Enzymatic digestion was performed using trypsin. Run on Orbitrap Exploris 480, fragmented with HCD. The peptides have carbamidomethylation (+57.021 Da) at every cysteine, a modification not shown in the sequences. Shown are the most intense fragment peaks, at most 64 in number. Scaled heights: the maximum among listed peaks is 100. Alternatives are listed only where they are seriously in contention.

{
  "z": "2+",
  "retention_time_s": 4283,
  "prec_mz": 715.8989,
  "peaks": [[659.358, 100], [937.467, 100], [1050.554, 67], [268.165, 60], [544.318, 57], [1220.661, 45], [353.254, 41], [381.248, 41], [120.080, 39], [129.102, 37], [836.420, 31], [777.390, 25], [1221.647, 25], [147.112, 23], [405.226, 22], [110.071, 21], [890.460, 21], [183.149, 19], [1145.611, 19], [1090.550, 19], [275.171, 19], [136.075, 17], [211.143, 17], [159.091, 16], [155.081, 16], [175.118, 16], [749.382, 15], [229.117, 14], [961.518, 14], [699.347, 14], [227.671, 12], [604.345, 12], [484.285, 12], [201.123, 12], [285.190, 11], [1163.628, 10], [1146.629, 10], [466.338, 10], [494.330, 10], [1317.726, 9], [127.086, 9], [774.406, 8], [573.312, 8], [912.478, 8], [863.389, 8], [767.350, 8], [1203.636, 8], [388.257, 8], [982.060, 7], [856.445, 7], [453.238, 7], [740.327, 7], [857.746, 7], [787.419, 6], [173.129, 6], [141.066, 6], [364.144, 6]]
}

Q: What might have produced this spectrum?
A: LPGLITSMETIGAK
Estimated confidence: near certain

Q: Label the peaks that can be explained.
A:
- 147.112: y(1)
- 275.171: y(3)
- 388.257: y(4)
- 749.382: y(7)
- 836.420: y(8)
- 937.467: y(9)
- 1050.554: y(10)
- 1163.628: y(11)
- 1220.661: y(12)
- 1317.726: y(13)
- 659.358: y(13)++
- 211.143: b(2)
- 268.165: b(3)
- 381.248: b(4)
- 494.330: b(5)
- 129.102: y(1)-H2O
- 201.123: y(2)-NH3
- 1145.611: y(11)-H2O
- 1146.629: y(11)-NH3
- 573.312: y(11)-H2O++
- 1203.636: y(12)-NH3
- 183.149: a(2)
- 353.254: a(4)
- 466.338: a(5)
- 127.086: internal PG-CO
- 155.081: internal PG